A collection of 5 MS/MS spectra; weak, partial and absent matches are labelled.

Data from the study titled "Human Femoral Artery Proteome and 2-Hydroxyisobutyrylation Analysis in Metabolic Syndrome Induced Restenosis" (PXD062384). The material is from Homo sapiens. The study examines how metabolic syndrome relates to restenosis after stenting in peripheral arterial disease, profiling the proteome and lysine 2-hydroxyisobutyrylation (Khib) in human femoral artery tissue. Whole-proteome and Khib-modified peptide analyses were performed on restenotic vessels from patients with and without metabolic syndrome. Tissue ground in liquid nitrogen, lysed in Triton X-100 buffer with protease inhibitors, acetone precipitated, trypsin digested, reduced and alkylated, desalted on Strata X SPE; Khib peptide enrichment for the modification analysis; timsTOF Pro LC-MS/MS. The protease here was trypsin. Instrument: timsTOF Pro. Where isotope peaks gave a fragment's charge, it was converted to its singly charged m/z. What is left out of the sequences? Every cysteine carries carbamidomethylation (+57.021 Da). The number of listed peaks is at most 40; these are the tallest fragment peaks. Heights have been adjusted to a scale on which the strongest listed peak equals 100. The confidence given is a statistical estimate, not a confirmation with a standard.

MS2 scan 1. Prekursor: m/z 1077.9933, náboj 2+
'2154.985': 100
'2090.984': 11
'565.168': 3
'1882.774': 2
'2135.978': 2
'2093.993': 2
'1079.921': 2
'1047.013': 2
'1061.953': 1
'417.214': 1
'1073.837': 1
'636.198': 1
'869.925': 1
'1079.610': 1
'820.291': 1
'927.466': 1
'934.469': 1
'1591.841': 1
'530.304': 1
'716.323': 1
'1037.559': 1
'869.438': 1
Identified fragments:
precursor	2154.985
b4	565.168
b5	636.198
b7-H2O	820.291
y15 2+	869.438
Rank 1: (ac)-MDEM(ox)ATTQISKDELDELK (toss-up, 55%); alternatively (ac)-M(ox)DEMATTQISKDELDELK (long shot, 5%)

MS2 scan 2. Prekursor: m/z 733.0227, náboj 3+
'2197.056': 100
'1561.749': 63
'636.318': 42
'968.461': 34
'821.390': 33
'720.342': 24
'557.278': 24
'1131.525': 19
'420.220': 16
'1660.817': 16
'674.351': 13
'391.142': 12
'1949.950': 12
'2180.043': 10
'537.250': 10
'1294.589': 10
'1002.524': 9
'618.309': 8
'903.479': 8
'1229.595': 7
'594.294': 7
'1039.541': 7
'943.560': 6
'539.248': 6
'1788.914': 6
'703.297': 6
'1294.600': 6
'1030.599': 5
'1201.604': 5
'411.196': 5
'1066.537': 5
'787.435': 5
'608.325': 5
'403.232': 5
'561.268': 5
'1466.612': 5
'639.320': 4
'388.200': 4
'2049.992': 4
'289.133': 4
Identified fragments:
precursor	2197.056
y13	1561.749
b5	636.318
y8	968.461
y7	821.390
y6	720.342
y5	557.278
y9	1131.525
y4	420.220
y14	1660.817
b3-H2O	391.142
b4	537.250
y10	1294.589
b5-H2O	618.309
b8	903.479
b10	1229.595
internal-PGLYY	594.294
y15	1788.914
a10	1201.604
y7 2+	411.196
b9	1066.537
a5	608.325
internal-CKV	388.200
y17	2049.992
internal-CK	289.133
Rank 1: FTCKVPGLYYFTYHASSR (near certain, 99%)
Monoisotopic mass: 2196.0462 Da
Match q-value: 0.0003
Taxon: Homo sapiens

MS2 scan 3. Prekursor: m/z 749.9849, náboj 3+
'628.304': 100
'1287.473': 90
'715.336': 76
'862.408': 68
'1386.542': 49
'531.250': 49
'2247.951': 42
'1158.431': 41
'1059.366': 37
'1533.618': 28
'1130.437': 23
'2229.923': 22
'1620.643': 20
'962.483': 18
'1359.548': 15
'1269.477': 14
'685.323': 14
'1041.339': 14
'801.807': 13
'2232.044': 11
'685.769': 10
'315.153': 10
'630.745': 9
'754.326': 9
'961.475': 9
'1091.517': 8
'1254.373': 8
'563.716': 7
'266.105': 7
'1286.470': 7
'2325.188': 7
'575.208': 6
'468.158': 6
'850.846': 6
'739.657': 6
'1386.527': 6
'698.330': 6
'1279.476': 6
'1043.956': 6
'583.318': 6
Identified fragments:
b5	531.250
y9	1130.437
y14-NH3 2+	850.846
Rank 1: AVSCISDDNRSAEM(ox)M(ox)ECLK (toss-up, 60%)

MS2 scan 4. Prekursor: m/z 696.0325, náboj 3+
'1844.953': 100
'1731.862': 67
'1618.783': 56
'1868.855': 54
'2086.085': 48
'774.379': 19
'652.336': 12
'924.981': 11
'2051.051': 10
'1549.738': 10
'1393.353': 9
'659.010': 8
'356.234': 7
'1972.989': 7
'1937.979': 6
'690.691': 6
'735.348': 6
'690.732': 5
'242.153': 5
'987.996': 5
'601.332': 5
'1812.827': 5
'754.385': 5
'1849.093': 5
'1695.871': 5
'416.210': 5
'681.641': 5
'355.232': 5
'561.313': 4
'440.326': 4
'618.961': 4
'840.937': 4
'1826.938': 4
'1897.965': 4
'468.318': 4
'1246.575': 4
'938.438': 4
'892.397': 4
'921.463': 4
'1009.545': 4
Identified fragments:
y17	1844.953
y16	1731.862
y15	1618.783
precursor	2086.085
y14 2+	774.379
y18	1972.989
b2	242.153
b14-H2O 2+	754.385
y8-NH3 2+	416.210
b3	355.232
a4	440.326
y17-H2O	1826.938
b4	468.318
y11	1246.575
Rank 1: IQIIATSLCHTDATVIDSK (very likely, 90%)
Monoisotopic mass: 2085.0776 Da
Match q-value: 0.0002
Taxon: Homo sapiens

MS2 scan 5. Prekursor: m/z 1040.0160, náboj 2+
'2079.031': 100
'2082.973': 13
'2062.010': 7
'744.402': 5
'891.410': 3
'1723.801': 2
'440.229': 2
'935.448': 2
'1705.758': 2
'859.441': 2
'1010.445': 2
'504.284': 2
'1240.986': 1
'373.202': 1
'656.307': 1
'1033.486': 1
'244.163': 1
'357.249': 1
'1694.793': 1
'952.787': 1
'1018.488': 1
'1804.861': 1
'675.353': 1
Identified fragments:
precursor	2079.031
y6	744.402
b15-NH3	1705.758
y7	859.441
b4	504.284
y2	244.163
y3	357.249
b6	675.353
Rank 1: KFLDGNEMTLADCNLLPK (very likely, 90%)
Monoisotopic mass: 2078.0176 Da
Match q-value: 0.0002
Taxon: Homo sapiens